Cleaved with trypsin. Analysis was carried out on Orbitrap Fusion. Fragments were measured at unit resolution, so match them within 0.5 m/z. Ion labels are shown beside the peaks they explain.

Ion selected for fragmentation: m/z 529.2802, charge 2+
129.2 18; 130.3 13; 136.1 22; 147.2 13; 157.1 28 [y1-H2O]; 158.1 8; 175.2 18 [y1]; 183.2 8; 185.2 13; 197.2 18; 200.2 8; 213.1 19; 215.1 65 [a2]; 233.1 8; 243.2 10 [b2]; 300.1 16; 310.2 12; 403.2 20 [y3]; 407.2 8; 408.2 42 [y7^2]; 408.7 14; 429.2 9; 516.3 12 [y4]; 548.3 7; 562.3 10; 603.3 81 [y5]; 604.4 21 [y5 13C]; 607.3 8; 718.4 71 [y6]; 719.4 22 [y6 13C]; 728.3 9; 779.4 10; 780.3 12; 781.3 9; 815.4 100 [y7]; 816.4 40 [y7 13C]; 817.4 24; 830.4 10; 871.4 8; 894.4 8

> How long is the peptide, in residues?
Peptide length = 9 residues.

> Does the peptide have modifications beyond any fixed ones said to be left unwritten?
No, there is none to report.

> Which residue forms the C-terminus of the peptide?
Arginine, i.e. R.

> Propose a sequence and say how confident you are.
EIPDSIVER
Posterior probability: 0.99